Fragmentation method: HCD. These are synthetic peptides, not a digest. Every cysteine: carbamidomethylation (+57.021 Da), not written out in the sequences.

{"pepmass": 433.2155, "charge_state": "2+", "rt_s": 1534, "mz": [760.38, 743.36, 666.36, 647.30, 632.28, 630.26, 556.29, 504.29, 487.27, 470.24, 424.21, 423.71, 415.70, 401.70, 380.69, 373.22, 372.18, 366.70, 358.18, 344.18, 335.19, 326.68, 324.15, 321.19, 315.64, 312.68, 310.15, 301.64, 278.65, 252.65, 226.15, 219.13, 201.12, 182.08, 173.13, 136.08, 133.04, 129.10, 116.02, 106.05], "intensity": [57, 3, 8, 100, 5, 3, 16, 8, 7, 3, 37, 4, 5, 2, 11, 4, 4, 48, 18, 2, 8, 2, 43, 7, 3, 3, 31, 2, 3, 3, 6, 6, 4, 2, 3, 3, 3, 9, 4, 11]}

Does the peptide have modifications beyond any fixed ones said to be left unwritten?
No, none to report.

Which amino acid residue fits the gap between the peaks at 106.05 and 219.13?
With a residue mass of 113.08, leucine or isoleucine (L/I) matches the gap of 113.08.

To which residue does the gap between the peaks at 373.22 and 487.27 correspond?
A gap of 114.05 fits asparagine (N), residue mass 114.04.

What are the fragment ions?
106.05 y1 +S; 219.13 y2 +L; 226.15 b2 +KP; 373.22 b3 +F; 487.27 b4 +N; 647.30 b5 +C; 324.15 b5(2+); 760.38 b6 +L; 380.69 b6(2+); 201.12 y2-H2O; 470.24 b4-NH3; 315.64 b5-NH3(2+); 743.36 b6-NH3; 372.18 b6-NH3(2+); 424.21 precursor-H2O(2+); 632.28 internal PFNCL; 133.04 imm C(cam)

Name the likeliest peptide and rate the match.
KPFNCLS
Assignment confidence: 99%
Other candidates: none found